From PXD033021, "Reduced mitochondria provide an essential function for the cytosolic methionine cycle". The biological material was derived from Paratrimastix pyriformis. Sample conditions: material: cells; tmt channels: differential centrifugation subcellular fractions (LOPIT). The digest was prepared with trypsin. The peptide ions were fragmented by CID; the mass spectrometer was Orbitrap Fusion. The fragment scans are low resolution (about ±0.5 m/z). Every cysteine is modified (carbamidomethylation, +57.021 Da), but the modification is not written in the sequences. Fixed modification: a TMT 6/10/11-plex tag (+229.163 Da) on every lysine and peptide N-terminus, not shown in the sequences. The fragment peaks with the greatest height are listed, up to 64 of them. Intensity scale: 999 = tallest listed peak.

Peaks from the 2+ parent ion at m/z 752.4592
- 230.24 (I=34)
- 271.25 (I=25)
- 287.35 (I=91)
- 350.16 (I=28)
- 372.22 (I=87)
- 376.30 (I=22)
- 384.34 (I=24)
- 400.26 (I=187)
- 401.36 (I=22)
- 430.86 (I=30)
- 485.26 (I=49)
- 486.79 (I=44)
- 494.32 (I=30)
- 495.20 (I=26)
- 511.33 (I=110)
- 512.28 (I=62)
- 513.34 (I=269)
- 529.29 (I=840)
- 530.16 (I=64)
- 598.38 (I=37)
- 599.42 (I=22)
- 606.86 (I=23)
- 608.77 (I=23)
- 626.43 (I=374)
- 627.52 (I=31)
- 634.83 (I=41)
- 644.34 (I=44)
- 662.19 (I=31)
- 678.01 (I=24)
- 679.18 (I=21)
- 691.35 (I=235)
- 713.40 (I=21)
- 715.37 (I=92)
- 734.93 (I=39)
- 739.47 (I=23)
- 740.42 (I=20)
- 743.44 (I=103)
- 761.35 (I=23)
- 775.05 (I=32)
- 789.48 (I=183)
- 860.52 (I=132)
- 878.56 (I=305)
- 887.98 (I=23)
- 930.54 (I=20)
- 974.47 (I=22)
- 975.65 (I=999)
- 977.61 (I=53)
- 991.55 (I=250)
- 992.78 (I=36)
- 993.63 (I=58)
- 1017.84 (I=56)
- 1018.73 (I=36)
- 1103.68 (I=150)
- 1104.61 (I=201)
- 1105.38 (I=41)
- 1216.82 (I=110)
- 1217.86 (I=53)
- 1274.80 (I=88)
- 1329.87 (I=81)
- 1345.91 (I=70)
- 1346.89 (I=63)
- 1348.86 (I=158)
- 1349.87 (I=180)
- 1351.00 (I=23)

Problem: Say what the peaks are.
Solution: 529.29: y4+, 644.34: y5+ +D, 715.37: y6+ +A, 878.56: y7+ +Y, 991.55: y8+ +L, 1104.61: y9+ +L, 287.35: b1+ +G, 400.26: b2+ +L, 513.34: b3+ +L, 626.43: b4+ +L, 789.48: b5+ +Y, 860.52: b6+ +A, 975.65: b7+ +D, 1103.68: b8+ +Q, 1216.82: b9+ +I, 1329.87: b10+ +L, 271.25: y2-NH3+, 384.34: y3-NH3+, 511.33: y4-H2O+, 974.47: y8-NH3+, 372.22: a2+, 485.26: a3+, 598.38: a4+, 743.44: parent-H2O++, 530.16: y4+ 13C, 627.52: b4+ 13C

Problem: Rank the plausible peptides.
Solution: GLLLYADQILR, near certain, 99%